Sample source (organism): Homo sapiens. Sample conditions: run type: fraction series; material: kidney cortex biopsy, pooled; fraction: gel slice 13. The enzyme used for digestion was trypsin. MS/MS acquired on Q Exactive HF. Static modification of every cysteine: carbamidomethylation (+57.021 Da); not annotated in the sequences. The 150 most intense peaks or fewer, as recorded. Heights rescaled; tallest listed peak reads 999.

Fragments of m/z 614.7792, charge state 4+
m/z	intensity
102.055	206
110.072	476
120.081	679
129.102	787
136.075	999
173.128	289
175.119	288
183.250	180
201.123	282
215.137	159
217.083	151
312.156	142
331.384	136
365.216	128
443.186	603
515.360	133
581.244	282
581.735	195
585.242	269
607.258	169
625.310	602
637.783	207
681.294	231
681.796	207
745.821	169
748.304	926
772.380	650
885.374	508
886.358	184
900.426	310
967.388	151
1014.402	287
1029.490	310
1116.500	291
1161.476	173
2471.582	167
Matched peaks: 136.075: immonium Y; 748.304: y5; 129.102: a2; 120.081: immonium F; 443.186: y6++; 885.374: y6; 110.072: immonium H; 173.128: int. SL-CO; 175.119: y1; 1014.402: y7; 201.123: int. SL; 581.244: y8++; 585.242: y4; 681.294: y10++; 681.796: y10++ isotope; 637.783: y9++; 102.055: immonium E; 1161.476: y8; 745.821: y11++; 217.083: int. ES
Interpretation: VGM(ox)KEYELESLFEHYCYSR (99%)
Mods: oxidation on M3
Elemental formula: C109H158N26O35S2
Calculated monoisotopic mass: 2455.0824 Da
Share of listed intensity explained: 67%
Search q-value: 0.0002
Species: Homo sapiens
Residues whose order the peaks leave open: V1-L8, C16-S18